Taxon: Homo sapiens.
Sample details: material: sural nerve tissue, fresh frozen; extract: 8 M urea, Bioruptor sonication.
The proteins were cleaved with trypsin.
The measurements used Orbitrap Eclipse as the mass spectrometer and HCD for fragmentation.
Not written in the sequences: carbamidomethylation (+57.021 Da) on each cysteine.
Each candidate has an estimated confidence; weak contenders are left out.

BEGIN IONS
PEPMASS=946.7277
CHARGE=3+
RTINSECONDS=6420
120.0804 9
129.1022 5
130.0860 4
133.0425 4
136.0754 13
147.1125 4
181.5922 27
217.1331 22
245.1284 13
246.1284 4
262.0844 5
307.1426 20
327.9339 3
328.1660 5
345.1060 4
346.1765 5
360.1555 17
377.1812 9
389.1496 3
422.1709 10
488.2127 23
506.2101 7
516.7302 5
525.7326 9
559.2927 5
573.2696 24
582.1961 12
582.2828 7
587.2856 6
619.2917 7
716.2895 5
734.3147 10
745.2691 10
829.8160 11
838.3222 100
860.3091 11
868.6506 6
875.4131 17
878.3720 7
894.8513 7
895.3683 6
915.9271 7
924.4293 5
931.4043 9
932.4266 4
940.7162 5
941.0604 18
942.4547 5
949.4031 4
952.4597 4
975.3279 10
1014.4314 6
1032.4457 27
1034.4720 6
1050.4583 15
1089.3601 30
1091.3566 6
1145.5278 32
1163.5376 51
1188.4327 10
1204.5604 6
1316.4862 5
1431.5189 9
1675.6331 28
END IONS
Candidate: PFTCLDGSATIPFDQVNDDYCDCK, 99%
Modifications: only the fixed ones; Elemental formula: C120H176N30O44S3; Calculated monoisotopic mass: 2837.1619 Da; Error: -0.2 ppm; Bond coverage: 19 of 23; Residues whose order the peaks leave open: P1-F2, G7-S8, P12-F13
Matched peaks:
- 120.0804: F immonium
- 129.1022: y1-H2O
- 130.0860: y1-NH3
- 133.0425: C(cam) immonium
- 136.0754: Y immonium
- 147.1125: y1
- 217.1331: a2
- 245.1284: b2
- 262.0844: internal TC
- 307.1426: y2
- 328.1660: b3-H2O
- 345.1060: internal NDD
- 346.1765: b3
- 360.1555: internal PFD
- 389.1496: internal CLD
- 422.1709: y3
- 488.2127: internal PFDQ
- 506.2101: b4
- 582.1961: y4
- 587.2856: internal PFDQV
- 619.2917: b5
- 734.3147: b6
- 745.2691: y5
- 829.8160: y13-NH3^2+
- 838.3222: y13^2+
- 878.3720: b8
- 894.8513: y14^2+
- 931.4043: b9-H2O
- 940.7162: prec-H2O^3+
- 941.0604: prec-NH3^3+
- 949.4031: b9
- 975.3279: y7
- 1032.4457: b10-H2O
- 1050.4583: b10
- 1089.3601: y8
- 1145.5278: b11-H2O
- 1163.5376: b11
- 1188.4327: y9
- 1316.4862: y10
- 1431.5189: y11
- 1675.6331: y13